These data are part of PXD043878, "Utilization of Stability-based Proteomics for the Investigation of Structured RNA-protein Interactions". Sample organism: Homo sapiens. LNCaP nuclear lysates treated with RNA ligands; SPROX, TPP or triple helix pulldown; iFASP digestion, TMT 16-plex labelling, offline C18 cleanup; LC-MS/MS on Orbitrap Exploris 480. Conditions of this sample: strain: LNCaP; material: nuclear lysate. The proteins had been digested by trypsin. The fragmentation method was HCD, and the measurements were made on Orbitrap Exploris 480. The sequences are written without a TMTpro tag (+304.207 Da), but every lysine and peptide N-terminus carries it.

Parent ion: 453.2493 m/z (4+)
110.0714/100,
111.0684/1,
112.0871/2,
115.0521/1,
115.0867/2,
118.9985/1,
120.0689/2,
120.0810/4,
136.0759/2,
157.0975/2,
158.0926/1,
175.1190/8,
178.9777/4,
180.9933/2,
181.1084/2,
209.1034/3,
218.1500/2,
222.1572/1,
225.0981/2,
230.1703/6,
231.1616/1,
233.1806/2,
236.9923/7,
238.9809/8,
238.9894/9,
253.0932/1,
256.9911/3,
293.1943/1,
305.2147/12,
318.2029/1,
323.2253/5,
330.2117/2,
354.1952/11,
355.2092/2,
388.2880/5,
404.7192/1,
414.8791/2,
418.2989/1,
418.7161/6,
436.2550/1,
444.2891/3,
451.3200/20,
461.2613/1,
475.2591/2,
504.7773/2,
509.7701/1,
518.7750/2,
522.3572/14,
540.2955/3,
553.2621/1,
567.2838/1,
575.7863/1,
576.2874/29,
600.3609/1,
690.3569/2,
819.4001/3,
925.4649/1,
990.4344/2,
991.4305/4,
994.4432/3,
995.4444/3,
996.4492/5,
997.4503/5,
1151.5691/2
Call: RMDEISDHAK (99%)
Modifications: only the fixed ones; Chemical formula: C64[13C]14H130N18[15N]4O24S; Calculated mass: 1808.9700 Da; Matched intensity: 63%; Order not fixed by the main ion series: M2-D3
Explained peaks:
- 451.3200: y1 +K
- 522.3572: y2 +A
- 330.2117: y3^2+ +H
- 231.1616: b1^2+ +R
- 354.1952: b3^2+ +MD
- 418.7161: b4^2+ +E
- 475.2591: b5^2+ +I
- 518.7750: b6^2+ +S
- 1151.5691: b7 +D
- 576.2874: b7^2+
- 690.3569: b3-17
- 819.4001: b4-17
- 509.7701: b6-18^2+
- 567.2838: b7-18^2+
- 181.1084: int HA-28
- 209.1034: int HA
- 225.0981: int DH-28
- 253.0932: int DH
- 110.0714: imm. H
- 112.0871: imm. R-17
- 305.2147: whole tag